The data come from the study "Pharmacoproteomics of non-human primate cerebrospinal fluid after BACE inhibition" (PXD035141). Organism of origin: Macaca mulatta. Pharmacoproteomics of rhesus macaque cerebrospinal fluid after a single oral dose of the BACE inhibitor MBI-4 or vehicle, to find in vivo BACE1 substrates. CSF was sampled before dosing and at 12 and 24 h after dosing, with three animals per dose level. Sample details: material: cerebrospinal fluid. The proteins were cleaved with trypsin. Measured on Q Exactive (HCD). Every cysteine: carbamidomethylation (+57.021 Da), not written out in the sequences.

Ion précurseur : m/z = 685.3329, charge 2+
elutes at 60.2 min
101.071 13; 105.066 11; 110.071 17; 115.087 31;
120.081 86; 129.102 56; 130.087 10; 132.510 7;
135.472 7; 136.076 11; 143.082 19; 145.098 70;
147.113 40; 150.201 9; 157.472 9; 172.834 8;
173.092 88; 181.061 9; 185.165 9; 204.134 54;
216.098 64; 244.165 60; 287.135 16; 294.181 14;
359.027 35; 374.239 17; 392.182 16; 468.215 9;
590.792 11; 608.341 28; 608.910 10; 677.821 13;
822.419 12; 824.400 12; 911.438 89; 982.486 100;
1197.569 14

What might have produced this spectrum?
TASQASDTFSGIGK 0.99

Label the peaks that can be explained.
147.113 is y1, 204.134 is y2, 374.239 is y4, 608.341 is y6, 911.438 is y9, 982.486 is y10, 1197.569 is y12, 173.092 is b2, 129.102 is y1-H2O, 130.087 is y1-NH3, 145.098 is a2, 216.098 is SQ internal, 287.135 is ASQ internal, 101.071 is Imm-Q, 120.081 is Imm-F

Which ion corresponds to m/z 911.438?
m/z 911.438 is identified as y9, representing the last 9 residues (SDTFSGIGK), charge 1+.